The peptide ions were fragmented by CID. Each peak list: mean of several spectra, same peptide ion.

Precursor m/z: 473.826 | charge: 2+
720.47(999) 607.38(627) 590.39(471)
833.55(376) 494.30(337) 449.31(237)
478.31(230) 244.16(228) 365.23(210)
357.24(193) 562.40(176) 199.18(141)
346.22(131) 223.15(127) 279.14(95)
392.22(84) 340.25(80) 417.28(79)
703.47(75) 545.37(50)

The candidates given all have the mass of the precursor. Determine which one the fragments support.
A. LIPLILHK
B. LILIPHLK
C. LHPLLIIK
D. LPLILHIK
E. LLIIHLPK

It is E, LLIIHLPK. Counting the matched b and y ions gives 3 for A, 6 for B, 2 for C, 2 for D and 10 for E.

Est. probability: 99%
Ions assigned: a2 199.18; y2 244.16; b3 340.25; y3 357.24; y7^2+ 417.28; y4 494.30; a5 562.40; b5 590.39; y5 607.38; b6 703.47; y6 720.47; y7 833.55